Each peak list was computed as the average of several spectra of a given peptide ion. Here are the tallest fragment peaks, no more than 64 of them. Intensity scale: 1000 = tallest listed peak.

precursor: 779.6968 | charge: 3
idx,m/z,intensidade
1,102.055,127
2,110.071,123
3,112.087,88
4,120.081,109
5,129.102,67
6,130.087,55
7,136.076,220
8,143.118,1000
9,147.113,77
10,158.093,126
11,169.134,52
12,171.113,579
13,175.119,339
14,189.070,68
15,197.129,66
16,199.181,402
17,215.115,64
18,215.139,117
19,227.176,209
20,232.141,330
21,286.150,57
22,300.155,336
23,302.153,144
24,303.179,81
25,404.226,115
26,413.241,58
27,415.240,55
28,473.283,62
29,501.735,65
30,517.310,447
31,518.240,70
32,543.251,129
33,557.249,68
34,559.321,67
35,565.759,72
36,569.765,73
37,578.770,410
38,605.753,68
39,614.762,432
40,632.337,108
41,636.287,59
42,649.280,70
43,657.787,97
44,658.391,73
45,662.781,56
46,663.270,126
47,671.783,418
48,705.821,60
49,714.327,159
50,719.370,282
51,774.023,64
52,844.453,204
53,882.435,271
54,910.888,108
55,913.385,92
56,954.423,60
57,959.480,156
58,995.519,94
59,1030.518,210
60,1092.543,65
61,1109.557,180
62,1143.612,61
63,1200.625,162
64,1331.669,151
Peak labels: [(102.055, "imm(E)"), (112.087, "imm(R-NH3)"), (136.076, "imm(Y)"), (143.118, "a2"), (158.093, "y1-NH3"), (171.113, "b2"), (175.119, "y1"), (197.129, "internal LT-H2O"), (215.115, "y2-NH3"), (215.139, "internal LT"), (232.141, "y2"), (286.150, "y3-NH3"), (300.155, "b3"), (303.179, "y3"), (404.226, "y4"), (413.241, "b4"), (517.310, "y5"), (632.337, "y6"), (719.370, "y7"), (774.023, "parent-NH3³⁺"), (882.435, "y8"), (913.385, "y16²⁺"), (954.423, "y17-NH3²⁺"), (995.519, "y9"), (1092.543, "y10-NH3"), (1109.557, "y10")]
Possible sequences:
* GIEIVSYQGQDNIYSDLTAGR + a potassium ion in place of a proton (+37.956 Da) (site open) (0.99)
Protein match: Histidine-binding periplasmic protein (hisJ, P0AEU0) | Position in protein: 156-176 | Organism: Escherichia coli

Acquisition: Derived from Escherichia coli. Ions fragmented via HCD.